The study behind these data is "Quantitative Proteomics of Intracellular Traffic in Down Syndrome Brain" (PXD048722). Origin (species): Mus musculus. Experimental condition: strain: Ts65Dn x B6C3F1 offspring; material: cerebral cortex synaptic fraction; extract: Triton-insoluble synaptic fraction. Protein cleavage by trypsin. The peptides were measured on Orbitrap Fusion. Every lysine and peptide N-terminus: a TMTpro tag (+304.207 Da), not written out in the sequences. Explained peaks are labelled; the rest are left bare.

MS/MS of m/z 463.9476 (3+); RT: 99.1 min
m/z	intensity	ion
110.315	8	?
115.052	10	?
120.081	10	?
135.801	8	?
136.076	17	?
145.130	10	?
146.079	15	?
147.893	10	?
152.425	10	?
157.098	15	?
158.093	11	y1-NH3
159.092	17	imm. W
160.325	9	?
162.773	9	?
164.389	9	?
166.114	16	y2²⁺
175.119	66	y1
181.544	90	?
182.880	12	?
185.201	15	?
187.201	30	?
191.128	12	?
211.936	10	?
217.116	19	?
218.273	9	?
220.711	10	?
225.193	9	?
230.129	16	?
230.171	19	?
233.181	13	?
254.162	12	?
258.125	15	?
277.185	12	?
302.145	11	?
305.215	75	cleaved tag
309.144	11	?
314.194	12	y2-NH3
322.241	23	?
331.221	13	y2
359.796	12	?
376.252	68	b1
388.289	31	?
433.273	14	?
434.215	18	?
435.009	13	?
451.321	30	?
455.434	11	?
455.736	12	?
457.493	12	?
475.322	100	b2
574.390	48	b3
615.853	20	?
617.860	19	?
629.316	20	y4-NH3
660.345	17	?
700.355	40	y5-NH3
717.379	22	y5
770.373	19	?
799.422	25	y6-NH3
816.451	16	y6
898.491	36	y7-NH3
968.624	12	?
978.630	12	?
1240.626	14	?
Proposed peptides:
1. AVVVAWERR [firm]
Formula: C57[13C]7H105N17[15N]2O15
Calculated mass: 1388.8213 Da
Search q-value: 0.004
Protein's organism: Mus musculus
Observed mass: 1388.821 Da